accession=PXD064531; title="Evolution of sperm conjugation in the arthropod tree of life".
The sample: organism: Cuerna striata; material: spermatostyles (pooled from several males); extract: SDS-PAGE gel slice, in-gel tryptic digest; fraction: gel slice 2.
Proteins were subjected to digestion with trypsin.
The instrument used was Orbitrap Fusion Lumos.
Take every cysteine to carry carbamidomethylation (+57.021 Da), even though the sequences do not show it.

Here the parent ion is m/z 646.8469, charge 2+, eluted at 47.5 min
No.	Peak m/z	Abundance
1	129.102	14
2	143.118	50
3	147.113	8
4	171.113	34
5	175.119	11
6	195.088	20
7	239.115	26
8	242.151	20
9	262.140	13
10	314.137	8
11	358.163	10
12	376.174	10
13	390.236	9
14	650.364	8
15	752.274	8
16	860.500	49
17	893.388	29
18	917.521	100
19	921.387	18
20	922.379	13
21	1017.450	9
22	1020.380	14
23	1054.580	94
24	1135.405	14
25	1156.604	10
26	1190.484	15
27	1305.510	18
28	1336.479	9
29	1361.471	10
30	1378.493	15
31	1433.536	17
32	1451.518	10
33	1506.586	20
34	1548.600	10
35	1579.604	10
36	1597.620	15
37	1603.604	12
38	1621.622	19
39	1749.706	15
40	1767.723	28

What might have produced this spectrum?
THHGPIYALQR 99%

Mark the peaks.
175.119 y(1)
239.115 b(2)
358.163 b(3)-H2O
376.174 b(3)
650.364 y(5)
860.500 y(7)
917.521 y(8)
1054.580 y(9)

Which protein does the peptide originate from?
Dynein intermediate chain 3, ciliary (g.16401, A0A1B6H019, Cuerna arida), residues 363 to 373 (shared; other genes: 1).

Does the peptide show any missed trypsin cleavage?
There are none.